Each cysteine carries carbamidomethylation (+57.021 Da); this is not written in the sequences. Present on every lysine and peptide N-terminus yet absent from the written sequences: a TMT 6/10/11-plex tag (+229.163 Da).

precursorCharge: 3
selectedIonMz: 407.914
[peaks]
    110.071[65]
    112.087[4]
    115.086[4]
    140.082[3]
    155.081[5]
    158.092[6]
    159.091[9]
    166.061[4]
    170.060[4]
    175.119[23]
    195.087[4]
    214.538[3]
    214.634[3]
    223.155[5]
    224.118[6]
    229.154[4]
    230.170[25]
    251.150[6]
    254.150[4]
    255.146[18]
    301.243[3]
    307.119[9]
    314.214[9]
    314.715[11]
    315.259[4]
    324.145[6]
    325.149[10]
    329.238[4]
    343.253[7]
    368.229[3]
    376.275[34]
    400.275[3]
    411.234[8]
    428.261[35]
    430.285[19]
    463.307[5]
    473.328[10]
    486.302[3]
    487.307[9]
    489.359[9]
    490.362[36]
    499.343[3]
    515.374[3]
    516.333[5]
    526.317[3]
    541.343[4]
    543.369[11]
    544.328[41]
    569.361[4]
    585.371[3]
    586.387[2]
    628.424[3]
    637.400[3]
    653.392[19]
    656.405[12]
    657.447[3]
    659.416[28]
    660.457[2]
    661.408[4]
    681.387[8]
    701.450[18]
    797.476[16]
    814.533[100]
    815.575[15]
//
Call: GLSGHLPGVR
Chance of being right: 98%
Molecular formula: C51[13C]4H93N16[15N]O14
Theoretical neutral mass: 1220.7192 Da
Matched intensity: 35%
Protein: Zinc finger FYVE domain-containing protein 1 (ZFYVE1, Q9HBF4)
Protein positions: 76-85
Observed mass: 1220.720 Da
Annotated peaks: immonium H 110.071 | immonium R-NH3 112.087 | y1-NH3 158.092 | y1 175.119 | y4^2+ 214.634 | whole tag 230.170 | int PGV 254.150 | b2 400.275 | y4-NH3 411.234 | y4 428.261 | b3 487.307 | a4 516.333 | b4-H2O 526.317 | y5 541.343 | b4 544.328 | a5 653.392 | b5 681.387

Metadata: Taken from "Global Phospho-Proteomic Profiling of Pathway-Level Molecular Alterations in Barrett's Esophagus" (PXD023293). Sample organism: Homo sapiens. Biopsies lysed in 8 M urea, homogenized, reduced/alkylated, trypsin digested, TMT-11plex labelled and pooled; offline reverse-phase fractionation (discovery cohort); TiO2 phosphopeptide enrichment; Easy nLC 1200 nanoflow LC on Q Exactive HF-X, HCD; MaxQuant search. Conditions of this sample: material: esophageal biopsy; multiplexed: Barrett's esophagus, paired adjacent normal and non-Barrett's control biopsies. Protein digestion was performed with trypsin. The mass spectrometer used for acquisition was Q Exactive HF-X. The peak lists were processed by MaxQuant, which moves fragments of known charge to their 1+ m/z.